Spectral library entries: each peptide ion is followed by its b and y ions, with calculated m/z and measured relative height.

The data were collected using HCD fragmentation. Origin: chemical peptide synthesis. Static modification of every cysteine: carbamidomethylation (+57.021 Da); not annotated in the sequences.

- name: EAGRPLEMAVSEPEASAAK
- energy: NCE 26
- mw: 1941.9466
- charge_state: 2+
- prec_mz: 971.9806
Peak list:
(147.11, 14) "y_1+"
(218.15, 33) "y_2+"
(289.19, 12) "y_3+"
(376.22, 15) "y_4+"
(414.21, 15) "b_4+"
(447.26, 26) "y_5+"
(673.35, 87) "y_7+"
(753.39, 11) "b_7+"
(827.89, 8) "b_16++"
(889.43, 13) "y_9+"
(898.93, 42) "b_18++"
(907.46, 62) "y_18++"
(955.47, 12) "b_9+"
(1054.54, 33) "b_10+"
(1141.57, 14) "b_11+"
(1190.57, 13) "y_12+"
(1270.61, 100) "b_12+"
(1496.70, 12) "b_14+"

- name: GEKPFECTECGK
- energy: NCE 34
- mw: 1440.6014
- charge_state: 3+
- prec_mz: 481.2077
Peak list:
(147.11, 53) "y_1+"
(187.07, 29) "b_2+"
(204.13, 53) "y_2+"
(315.17, 12) "b_3+"
(344.67, 5) "b_6++"
(364.16, 100) "y_3+"
(412.22, 11) "b_4+"
(493.21, 56) "y_4+"
(559.29, 27) "b_5+"
(564.23, 7) "y_9++"
(594.26, 38) "y_5+"
(628.28, 24) "y_10++"
(688.33, 18) "b_6+"
(754.29, 27) "y_6+"

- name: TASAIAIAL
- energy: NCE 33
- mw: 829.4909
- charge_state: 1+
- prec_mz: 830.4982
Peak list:
(173.09, 31) "b_2+"
(203.14, 17) "y_2+"
(260.12, 29) "b_3+"
(316.22, 5) "y_3+"
(331.16, 100) "b_4+"
(387.26, 3) "y_4+"
(444.25, 71) "b_5+"
(515.28, 97) "b_6+"
(628.37, 14) "b_7+"
(699.40, 3) "b_8+"

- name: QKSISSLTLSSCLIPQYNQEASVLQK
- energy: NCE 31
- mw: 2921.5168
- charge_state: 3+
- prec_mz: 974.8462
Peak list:
(147.11, 9) "y_1+"
(244.17, 3) "y_4++"
(257.16, 9) "b_2+"
(275.17, 8) "y_2+"
(344.19, 2) "b_3+"
(388.26, 17) "y_3+"
(423.24, 2) "b_8++"
(457.28, 2) "b_4+"
(487.32, 2) "y_4+"
(523.30, 3) "b_10++"
(574.36, 10) "y_5+"
(645.39, 11) "y_6+"
(702.86, 77) "y_12++"
(703.37, 81) "b_13++"
(744.43, 4) "b_7+"
(759.40, 3) "y_13++"
(759.91, 3) "b_14++"
(774.44, 11) "y_7+"
(845.47, 5) "b_8+"
(902.49, 7) "y_8+"
(1016.54, 17) "y_9+"
(1179.60, 20) "y_10+"
(1292.65, 6) "b_12+"
(1307.66, 3) "y_11+"
(1388.71, 11) "b_25++"
(1404.71, 82) "y_12+"
(1405.74, 100) "b_13+"
(1517.80, 3) "y_13+"
(1518.82, 13) "b_14+"

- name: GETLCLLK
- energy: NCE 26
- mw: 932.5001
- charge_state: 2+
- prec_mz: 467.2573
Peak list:
(147.11, 21) "y_1+"
(187.07, 42) "b_2+"
(260.20, 13) "y_2+"
(267.16, 1) "y_4++"
(288.12, 10) "b_3+"
(323.70, 3) "y_5++"
(373.28, 10) "y_3+"
(374.23, 10) "y_6++"
(401.20, 1) "b_4+"
(533.31, 49) "y_4+"
(561.23, 1) "b_5+"
(646.40, 34) "y_5+"
(674.32, 1) "b_6+"
(747.44, 100) "y_6+"
(787.40, 1) "b_7+"

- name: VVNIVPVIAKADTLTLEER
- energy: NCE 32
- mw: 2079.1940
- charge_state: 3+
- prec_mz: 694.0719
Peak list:
(175.12, 12) "y_1+"
(199.14, 29) "b_2+"
(304.16, 10) "y_2+"
(313.19, 51) "b_3+"
(426.27, 26) "b_4+"
(433.20, 3) "y_3+"
(525.34, 3) "b_5+"
(546.29, 4) "y_4+"
(588.32, 6) "y_10++"
(623.84, 8) "y_11++"
(647.34, 9) "y_5+"
(680.38, 16) "y_12++"
(729.91, 4) "y_13++"
(760.42, 5) "y_6+"
(778.44, 100) "y_14++"
(827.97, 30) "y_15++"
(861.47, 14) "y_7+"
(884.51, 4) "y_16++"
(941.54, 16) "y_17++"
(976.49, 21) "y_8+"
(991.07, 2) "y_18++"
(1047.53, 45) "y_9+"
(1175.63, 23) "y_10+"
(1246.66, 29) "y_11+"
(1359.75, 12) "y_12+"
(1458.82, 3) "y_13+"
(1555.87, 26) "y_14+"
(1654.94, 1) "y_15+"

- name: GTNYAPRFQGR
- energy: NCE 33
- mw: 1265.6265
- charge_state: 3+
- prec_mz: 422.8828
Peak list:
(159.08, 16) "b_2+"
(175.12, 32) "y_1+"
(273.12, 3) "b_3+"
(380.71, 68) "y_6++"
(416.23, 48) "y_7++"
(497.76, 59) "y_8++"
(507.27, 11) "y_4+"
(546.76, 18) "b_10++"
(554.79, 100) "y_9++"
(605.31, 4) "y_10++"

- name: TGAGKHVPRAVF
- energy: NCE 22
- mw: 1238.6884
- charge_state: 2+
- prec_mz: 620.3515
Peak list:
(287.14, 7) "b_4+"
(415.23, 42) "b_5+"
(477.29, 7) "y_8++"
(488.28, 10) "b_10++"
(505.80, 24) "y_9++"
(537.81, 100) "b_11++"
(541.32, 16) "y_10++"
(552.29, 9) "b_6+"
(569.83, 8) "y_11++"
(589.35, 79) "y_5+"
(651.36, 63) "b_7+"
(688.41, 26) "y_6+"
(825.47, 90) "y_7+"

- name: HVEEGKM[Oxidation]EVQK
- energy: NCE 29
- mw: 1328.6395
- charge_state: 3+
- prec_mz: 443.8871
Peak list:
(147.11, 81) "y_1+"
(237.13, 100) "b_2+"
(275.17, 28) "y_2+"
(366.18, 43) "b_3+"
(374.24, 11) "y_3+"
(418.22, 37) "y_7++"
(478.71, 50) "b_8++"
(482.74, 11) "y_8++"
(495.22, 55) "b_4+"
(503.28, 33) "y_4+"
(528.24, 28) "b_9++"
(552.24, 35) "b_5+"
(592.27, 12) "b_10++"
(596.80, 20) "y_10++"
(650.32, 44) "y_5+"
(680.34, 45) "b_6+"

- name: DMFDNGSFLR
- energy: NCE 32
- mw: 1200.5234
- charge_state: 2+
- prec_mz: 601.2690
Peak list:
(175.12, 99) "y_1+"
(247.07, 30) "b_2+"
(288.20, 18) "y_2+"
(435.27, 17) "y_3+"
(579.32, 47) "y_5+"
(693.37, 64) "y_6+"
(808.39, 94) "y_7+"
(955.46, 100) "y_8+"

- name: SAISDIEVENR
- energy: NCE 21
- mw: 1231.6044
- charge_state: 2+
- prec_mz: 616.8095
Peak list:
(159.08, 27) "b_2+"
(175.12, 13) "y_1+"
(272.16, 46) "b_3+"
(289.16, 10) "y_2+"
(359.19, 19) "b_4+"
(418.20, 24) "y_3+"
(474.22, 22) "b_5+"
(517.27, 25) "y_4+"
(537.77, 68) "y_9++"
(573.29, 13) "y_10++"
(587.30, 21) "b_6+"
(646.32, 46) "y_5+"
(759.40, 37) "y_6+"
(815.41, 11) "b_8+"
(874.43, 36) "y_7+"
(961.46, 100) "y_8+"
(1074.54, 13) "y_9+"